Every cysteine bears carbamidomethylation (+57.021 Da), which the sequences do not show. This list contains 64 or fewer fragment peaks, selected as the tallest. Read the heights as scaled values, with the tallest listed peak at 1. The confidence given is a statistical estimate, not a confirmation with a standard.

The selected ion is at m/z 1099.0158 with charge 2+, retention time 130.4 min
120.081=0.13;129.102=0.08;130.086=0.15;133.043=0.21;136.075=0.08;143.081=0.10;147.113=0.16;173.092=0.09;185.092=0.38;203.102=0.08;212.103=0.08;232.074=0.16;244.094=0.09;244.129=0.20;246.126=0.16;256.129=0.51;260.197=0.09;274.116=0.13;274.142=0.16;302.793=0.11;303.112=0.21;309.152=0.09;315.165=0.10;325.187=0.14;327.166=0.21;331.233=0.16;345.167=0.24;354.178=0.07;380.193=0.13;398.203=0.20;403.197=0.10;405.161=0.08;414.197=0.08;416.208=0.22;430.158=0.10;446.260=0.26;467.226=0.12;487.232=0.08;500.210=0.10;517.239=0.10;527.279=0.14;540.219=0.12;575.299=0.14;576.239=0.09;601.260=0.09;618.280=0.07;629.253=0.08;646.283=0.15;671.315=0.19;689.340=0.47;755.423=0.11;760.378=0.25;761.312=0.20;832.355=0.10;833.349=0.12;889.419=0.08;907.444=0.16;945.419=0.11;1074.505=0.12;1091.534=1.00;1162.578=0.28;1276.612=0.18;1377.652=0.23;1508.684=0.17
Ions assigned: [(120.081, "immonium F"), (129.102, "y1-H2O"), (130.086, "y1-NH3"), (133.043, "immonium C(cam)"), (143.081, "internal AA"), (147.113, "y1"), (173.092, "internal TA"), (185.092, "b2-H2O"), (203.102, "b2"), (232.074, "internal AC"), (244.094, "internal NE"), (244.129, "internal TAA"), (256.129, "b3-H2O"), (260.197, "y2"), (274.142, "b3"), (303.112, "internal AAC"), (315.165, "internal TAAA"), (327.166, "b4-H2O"), (331.233, "y3"), (398.203, "b5-H2O"), (403.197, "internal APSF"), (405.161, "internal CLM"), (416.208, "b5"), (430.158, "internal ANED"), (446.260, "y4"), (517.239, "internal PSFAN"), (575.299, "y5"), (576.239, "b6"), (646.283, "internal PSFANE"), (671.315, "b7-H2O"), (689.340, "b7"), (760.378, "y7"), (907.444, "y8"), (1074.505, "y10-NH3"), (1091.534, "y10"), (1162.578, "y11"), (1276.612, "y12"), (1377.652, "y13"), (1508.684, "b15")]
Assignment: TTAAACLMTNAPSFANEDALK
Match probability: 99%
Modifications: only the fixed ones
Formula: C92H149N25O33S2
Monoisotopic mass: 2196.0191 Da
Cleavages seen: 17 of 20
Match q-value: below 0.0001
Residues the ladder does not order: P12-S13

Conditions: The study covers Candida albicans and Proteus mirabilis HI4320. Sample conditions: strain: HI4320; medium: KBM cell culture medium; treatment: none (unconditioned medium); time: 5 h. Enzymatic digestion was performed using trypsin. The instrument used was Q Exactive HF.